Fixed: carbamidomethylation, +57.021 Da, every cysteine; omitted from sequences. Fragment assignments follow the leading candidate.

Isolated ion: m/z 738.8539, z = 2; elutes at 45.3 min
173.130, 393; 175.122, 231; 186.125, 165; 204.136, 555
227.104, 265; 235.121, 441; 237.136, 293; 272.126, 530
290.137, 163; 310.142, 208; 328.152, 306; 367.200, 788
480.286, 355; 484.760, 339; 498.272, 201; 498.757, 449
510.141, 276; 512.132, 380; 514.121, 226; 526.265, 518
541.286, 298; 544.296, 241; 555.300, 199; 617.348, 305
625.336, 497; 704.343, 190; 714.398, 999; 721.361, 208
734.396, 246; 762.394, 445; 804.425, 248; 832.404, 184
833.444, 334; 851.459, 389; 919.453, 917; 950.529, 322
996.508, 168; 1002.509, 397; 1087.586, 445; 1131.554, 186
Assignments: 227.104 (b2-H2O); 328.152 (b3-H2O); 704.343 (y5); 832.404 (y6); 1002.509 (y8); 1131.554 (y9)
Top hit: [Acetyl]-TTTEGIQYHEQK (fairly confident)
Mods: acetylation on the N-terminus | Calculated monoisotopic mass: 1475.6892 Da | Explained intensity: 11% | Bonds covered: 4 of 11 | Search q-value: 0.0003 | From protein: DICER-2 (Dicer-2, D7UT11) | Residues: 2-13 | Taxon: Bombyx mori | Order taken from the database: T1-T3, G5-I6, Y8-K12

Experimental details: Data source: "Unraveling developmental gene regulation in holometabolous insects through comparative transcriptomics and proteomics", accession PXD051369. Species sampled: Bombyx mori. Experimental condition: material: whole animal; time: egg, freshly laid (white); stage: egg. Enzyme used for proteolysis: trypsin. Instrument: Orbitrap Exploris 480 (fragmentation by HCD).